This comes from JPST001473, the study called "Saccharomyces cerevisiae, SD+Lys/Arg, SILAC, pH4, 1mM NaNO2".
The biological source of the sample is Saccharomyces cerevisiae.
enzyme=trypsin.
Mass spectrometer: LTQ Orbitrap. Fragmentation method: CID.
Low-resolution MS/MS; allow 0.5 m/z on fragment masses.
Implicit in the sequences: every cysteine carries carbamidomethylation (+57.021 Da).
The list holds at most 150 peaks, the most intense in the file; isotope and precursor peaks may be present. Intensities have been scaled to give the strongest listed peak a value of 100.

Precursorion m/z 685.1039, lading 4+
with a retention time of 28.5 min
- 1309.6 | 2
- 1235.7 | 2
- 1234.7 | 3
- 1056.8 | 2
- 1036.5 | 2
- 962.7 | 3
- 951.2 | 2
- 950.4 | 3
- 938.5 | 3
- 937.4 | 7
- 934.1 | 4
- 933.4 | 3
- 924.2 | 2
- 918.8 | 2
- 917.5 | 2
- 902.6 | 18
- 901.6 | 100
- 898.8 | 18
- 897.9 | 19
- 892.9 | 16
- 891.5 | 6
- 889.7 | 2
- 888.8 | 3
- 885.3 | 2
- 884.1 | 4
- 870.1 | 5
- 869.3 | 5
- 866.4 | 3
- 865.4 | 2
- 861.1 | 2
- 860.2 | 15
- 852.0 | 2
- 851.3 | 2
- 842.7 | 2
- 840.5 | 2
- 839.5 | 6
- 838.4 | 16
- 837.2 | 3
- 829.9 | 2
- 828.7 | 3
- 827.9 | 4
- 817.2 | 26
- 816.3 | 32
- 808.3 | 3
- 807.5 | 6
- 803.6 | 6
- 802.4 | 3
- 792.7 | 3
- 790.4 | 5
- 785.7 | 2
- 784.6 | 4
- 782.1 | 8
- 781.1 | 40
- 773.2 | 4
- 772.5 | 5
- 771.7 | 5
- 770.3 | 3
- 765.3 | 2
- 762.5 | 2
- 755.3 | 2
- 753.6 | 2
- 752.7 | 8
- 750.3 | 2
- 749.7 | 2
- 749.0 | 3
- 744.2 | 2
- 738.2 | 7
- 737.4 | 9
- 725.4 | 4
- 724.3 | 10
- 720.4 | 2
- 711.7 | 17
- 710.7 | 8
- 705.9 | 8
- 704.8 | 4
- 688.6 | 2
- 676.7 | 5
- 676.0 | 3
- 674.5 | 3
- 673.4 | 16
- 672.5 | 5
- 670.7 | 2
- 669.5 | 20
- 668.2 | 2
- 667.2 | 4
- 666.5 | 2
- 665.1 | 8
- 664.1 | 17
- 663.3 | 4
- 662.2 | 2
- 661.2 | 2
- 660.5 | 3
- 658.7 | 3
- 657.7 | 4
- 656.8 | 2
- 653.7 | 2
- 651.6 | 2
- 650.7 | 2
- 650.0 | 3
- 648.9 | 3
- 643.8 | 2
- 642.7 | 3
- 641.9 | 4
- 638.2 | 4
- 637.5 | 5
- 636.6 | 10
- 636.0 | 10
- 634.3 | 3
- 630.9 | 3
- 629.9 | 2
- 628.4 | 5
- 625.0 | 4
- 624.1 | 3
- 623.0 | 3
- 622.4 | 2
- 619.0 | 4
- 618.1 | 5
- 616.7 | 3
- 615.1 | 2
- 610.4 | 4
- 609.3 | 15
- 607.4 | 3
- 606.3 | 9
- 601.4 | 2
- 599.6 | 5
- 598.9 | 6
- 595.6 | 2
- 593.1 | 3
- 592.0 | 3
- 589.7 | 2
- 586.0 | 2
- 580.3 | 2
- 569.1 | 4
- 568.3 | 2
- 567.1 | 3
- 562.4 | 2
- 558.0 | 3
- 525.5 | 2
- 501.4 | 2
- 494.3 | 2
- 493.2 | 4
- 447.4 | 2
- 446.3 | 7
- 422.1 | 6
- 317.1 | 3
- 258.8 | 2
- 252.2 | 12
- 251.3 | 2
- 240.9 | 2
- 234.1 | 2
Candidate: M[+15.9949]SQKDLATKINEKPTVVNDYEAAR
Confidence: confident
Molecular formula: C116H193N33O41S | Theoretical neutral mass: 2736.3752 Da | Matched intensity: 17% | Bond coverage: 9 of 23 | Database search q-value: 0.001 | Protein: Multiprotein-bridging factor 1 (MBF1, O14467) | Residues: 94-117 | Taxon: Saccharomyces cerevisiae | Observed mass: 2736.386 Da | Order taken from the database: M1-D5, L6-A7, I10-K13, P14-V16, Y20-R24
Marked peaks:
  609.3 y5
  724.3 y6
  838.4 y7
  937.4 y8
  1234.7 y11
  860.2 y15^2
  711.7 y19^3
  606.3 b5
  790.4 b7
  891.5 b8
  752.7 b13^2
  710.7 b19^3
  737.4 y13-18^2
  607.4 b5 iso1
  610.4 y5 iso1
  725.4 y6 iso1
  839.5 y7 iso1
  938.5 y8 iso1
  1235.7 y11 iso1